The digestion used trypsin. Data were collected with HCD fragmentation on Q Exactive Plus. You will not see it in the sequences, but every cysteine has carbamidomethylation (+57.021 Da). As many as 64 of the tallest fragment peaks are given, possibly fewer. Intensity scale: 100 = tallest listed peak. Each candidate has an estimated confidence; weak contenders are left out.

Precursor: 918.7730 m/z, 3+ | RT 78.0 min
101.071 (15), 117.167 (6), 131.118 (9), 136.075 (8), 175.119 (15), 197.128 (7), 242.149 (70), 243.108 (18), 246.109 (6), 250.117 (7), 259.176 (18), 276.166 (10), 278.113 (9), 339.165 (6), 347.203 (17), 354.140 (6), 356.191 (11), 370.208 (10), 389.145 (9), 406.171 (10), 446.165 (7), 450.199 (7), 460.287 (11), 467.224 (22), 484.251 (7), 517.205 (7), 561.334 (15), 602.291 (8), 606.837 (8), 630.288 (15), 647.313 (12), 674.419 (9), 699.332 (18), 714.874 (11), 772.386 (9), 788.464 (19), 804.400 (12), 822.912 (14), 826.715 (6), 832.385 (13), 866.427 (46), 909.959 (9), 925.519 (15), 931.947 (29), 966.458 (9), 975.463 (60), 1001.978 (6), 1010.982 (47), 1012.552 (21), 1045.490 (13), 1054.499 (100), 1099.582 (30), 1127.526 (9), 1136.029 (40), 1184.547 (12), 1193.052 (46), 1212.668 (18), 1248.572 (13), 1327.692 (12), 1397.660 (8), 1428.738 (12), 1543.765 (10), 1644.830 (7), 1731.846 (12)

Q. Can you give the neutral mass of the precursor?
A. 2753.297 Da, which is the difference m/z − 1.00728 multiplied by 3.

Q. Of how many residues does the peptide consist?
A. 26 residues long.

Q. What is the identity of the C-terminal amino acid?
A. Arginine (R)

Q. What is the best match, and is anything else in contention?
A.
1) GALQNYSASMSTDTDLSSHNLTLATR [99%]

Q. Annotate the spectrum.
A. y20++ 1054.499 | b3+ 242.149 | y18++ 975.463 | y19++ 1010.982 | y16++ 866.427 | y22++ 1193.052 | y21++ 1136.029 | y10+ 1099.582 | y17++ 931.947 | b5-NH3+ 467.224 | y9+ 1012.552 | y7+ 788.464 | y11+ 1212.668 | int. QN 243.108 | y3+ 347.203 | a2+ 101.071 | y8+ 925.519 | y1+ 175.119 | y5+ 561.334 | b6-NH3+ 630.288 | y15++ 822.912 | y20-H2O++ 1045.490 | y23-NH3++ 1248.572 | y13+ 1428.738 | y22-NH3++ 1184.547 | y16+ 1731.846 | y12+ 1327.692 | b6+ 647.313 | int. LQN 356.191 | y4+ 460.287 | y13++ 714.874 | int. QNY 406.171 | y2+ 276.166 | y14+ 1543.765 | b4+ 370.208 | int. NY 278.113 | y6+ 674.419 | y18-H2O++ 966.458 | y14++ 772.386 | y21-NH3++ 1127.526 | y11++ 606.837 | immonium Y 136.075 | b5+ 484.251 | int. NY-CO 250.117 | y19-H2O++ 1001.978 | int. SAS 246.109